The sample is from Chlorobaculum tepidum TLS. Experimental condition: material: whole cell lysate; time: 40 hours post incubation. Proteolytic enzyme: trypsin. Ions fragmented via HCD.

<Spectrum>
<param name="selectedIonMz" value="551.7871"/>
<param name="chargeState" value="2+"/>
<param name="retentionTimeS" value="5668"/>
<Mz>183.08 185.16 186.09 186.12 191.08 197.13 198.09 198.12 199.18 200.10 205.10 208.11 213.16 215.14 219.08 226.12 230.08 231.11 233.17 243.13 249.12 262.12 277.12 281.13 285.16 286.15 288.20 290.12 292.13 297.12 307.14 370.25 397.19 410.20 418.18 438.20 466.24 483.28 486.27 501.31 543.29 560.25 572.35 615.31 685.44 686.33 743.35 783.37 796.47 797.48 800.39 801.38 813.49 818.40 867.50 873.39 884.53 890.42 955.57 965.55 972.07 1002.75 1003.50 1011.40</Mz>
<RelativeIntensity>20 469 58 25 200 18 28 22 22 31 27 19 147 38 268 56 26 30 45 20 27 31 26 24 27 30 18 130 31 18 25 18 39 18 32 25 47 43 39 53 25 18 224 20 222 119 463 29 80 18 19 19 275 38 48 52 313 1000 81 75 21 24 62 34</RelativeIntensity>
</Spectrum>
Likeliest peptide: VIFGGYYQR
P(correct): 99%
Runners-up: none
PTMs: none
Elemental formula: C53H75N13O13
Calculated mass: 1101.5607 Da
Precursor mass error: -1.0 ppm
Explained intensity: 45%
Cleavages seen: 5 of 8
Taxon: Chlorobaculum tepidum
Precursor neutral mass: 1101.560 Da
What each peak is: y7 (890.42), a2 (185.16), y6 (743.35), b2 (213.16), y5 (686.33), y8 (1003.50), y7-NH3 (873.39), y3 (466.24), internal YQ (292.13), internal FGG (262.12), y2-NH3 (286.15), internal FG (205.10)
Further peaks fit a co-eluting peptide: M[Oxidation]AAQIANVLR/2 at m/z 551.81, with b2 (219.08), y2 (288.20), b3 (290.12), b4 (418.18), y4 (501.31), y5 (572.35), y6 (685.44), y7 (813.49), y8 (884.53), y9 (955.57)